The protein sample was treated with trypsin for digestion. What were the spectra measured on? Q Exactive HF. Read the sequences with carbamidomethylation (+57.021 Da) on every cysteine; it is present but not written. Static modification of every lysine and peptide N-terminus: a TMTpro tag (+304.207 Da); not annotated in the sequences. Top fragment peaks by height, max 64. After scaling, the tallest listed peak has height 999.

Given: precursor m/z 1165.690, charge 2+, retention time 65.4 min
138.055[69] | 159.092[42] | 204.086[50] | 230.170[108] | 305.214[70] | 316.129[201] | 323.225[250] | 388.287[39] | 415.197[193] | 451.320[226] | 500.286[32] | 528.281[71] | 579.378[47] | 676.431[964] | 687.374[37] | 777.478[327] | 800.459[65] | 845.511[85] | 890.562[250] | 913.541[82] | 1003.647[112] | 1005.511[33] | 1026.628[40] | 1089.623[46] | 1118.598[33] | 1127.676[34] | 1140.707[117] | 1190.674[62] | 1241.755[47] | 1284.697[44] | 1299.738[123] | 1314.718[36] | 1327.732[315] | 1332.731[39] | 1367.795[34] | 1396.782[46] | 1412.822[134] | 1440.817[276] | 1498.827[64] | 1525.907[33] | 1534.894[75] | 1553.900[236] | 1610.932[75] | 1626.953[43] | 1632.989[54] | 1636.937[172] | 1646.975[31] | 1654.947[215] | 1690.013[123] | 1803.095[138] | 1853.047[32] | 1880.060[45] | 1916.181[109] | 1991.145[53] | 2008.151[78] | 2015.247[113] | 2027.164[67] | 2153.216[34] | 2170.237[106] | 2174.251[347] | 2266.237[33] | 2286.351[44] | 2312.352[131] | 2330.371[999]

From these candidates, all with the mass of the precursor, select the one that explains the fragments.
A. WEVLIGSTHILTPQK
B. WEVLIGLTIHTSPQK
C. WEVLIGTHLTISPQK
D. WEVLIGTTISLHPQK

Candidate A.

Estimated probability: 0.99
Peaks accounted for:
451.320	y1
579.378	y2
676.431	y3
777.478	y4
890.562	y5
1003.647	y6
1140.707	y7
1241.755	y8
1089.623	b7
1190.674	b8
1327.732	b9
1440.817	b10
1553.900	b11
1654.947	b12
1880.060	b14
1367.795	y10-H2O
1636.937	b12-H2O
1299.738	a9
1412.822	a10
1525.907	a11
1626.953	a12
2330.371	parent
159.092	imm. W
305.214	intact tag